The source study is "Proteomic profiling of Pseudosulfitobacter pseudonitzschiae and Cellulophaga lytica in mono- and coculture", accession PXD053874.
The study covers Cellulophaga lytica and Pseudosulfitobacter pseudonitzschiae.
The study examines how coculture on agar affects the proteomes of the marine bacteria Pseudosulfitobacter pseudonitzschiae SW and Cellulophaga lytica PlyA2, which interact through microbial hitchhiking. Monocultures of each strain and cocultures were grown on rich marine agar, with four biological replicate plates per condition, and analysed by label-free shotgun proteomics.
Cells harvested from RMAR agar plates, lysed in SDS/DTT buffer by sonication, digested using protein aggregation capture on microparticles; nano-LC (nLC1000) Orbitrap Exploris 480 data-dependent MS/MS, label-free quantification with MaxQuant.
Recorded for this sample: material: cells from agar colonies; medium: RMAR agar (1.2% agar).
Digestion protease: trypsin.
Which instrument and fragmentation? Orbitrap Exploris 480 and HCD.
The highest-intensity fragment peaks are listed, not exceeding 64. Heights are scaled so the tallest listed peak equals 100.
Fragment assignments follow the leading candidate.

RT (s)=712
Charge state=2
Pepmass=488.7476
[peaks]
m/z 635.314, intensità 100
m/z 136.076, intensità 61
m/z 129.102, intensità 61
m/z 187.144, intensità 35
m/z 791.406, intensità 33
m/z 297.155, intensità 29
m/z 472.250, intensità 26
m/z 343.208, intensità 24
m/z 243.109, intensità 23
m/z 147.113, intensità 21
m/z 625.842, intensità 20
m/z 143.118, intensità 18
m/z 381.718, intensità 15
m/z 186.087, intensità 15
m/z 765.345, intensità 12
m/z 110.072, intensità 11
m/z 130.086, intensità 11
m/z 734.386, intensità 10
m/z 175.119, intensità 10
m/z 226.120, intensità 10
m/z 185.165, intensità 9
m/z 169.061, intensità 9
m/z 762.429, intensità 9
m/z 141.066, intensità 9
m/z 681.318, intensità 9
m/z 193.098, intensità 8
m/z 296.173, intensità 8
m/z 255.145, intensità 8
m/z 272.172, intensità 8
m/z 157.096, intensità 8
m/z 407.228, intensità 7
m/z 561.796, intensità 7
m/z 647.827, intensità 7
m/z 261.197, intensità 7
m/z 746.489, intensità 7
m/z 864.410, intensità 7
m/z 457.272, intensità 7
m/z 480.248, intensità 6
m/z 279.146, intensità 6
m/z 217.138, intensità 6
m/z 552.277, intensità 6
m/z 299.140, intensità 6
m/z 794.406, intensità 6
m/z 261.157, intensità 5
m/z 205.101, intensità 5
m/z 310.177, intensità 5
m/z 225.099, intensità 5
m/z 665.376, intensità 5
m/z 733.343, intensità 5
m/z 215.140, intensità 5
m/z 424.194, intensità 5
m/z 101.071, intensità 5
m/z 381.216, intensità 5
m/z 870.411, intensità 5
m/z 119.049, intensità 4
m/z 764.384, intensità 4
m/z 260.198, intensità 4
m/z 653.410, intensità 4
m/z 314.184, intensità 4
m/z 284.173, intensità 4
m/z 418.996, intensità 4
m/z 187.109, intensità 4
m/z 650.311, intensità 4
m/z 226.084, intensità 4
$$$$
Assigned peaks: 175.12 [y1]; 272.17 [y2]; 343.21 [y3]; 472.25 [y4]; 635.31 [y5]; 734.39 [y6]; 791.41 [y7]; 186.09 [b2]; 243.11 [b3]; 255.15 [y2-NH3]; 169.06 [b2-NH3]; 225.10 [b3-H2O]; 226.08 [b3-NH3]; 129.10 [GV-CO internal]; 157.10 [GV internal]; 136.08 [Y immonium]
Sequences that fit:
1. ANGVYEAPR (0.99)
Modifications: none | Theoretical neutral mass: 975.4774 Da | Error: +3.3 ppm | Share of listed intensity explained: 50% | Backbone bonds with an ion: 7 of 8 | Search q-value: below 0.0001 | Protein match: Cysteine-rich domain-containing protein (Celly_2605, F0R9S7) | Taxon: Cellulophaga lytica | Precursor neutral mass: 975.481 Da | Order not fixed by the main ion series: A1-N2